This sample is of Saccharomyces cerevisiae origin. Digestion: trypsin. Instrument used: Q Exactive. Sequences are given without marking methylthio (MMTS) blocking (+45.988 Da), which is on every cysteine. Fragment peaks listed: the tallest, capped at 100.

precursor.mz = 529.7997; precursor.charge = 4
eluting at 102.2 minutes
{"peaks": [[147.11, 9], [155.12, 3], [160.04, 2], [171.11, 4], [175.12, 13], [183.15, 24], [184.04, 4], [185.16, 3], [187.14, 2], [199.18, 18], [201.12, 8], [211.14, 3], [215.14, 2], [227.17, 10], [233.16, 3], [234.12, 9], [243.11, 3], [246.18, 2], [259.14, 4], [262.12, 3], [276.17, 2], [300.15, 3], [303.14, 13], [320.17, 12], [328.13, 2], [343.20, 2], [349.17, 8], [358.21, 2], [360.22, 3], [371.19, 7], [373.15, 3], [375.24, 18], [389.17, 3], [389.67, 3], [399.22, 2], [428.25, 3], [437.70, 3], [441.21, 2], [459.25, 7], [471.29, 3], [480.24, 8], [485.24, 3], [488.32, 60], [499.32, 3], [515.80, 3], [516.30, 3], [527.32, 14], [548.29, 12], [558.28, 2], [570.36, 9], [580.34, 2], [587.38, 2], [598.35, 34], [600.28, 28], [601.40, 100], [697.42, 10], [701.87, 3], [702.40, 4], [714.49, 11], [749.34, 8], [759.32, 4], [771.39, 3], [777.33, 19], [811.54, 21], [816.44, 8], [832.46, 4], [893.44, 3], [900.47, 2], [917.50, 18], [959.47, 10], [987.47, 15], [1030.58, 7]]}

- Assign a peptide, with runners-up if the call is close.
  KVAEVAVQNFITNDKVNVK
Estimated probability: 99%
Not ruled out: none close

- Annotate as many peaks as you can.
  147.11 y1
246.18 y2
360.22 y3
587.38 y5
702.40 y6
816.44 y7
917.50 y8
459.25 y8(2+)
1030.58 y9
515.80 y9(2+)
428.25 b4
527.32 b5
598.35 b6
697.42 b7
343.20 y3-NH3
570.36 y5-NH3
900.47 y8-NH3
701.87 y12-NH3(2+)
211.14 b2-NH3
580.34 b6-H2O
499.32 a5
300.15 internal VAE
371.19 internal AEVA
399.22 internal VAEV
516.30 y9(2+) M+1

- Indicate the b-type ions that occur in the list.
  b4, b5, b6 and b7.

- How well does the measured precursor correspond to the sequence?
  Calc. m/z 529.7995, error +0.4 ppm.

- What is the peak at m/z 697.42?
  It is b7 at m/z 697.42: the first 7 residues (KVAEVAV), charge 1+.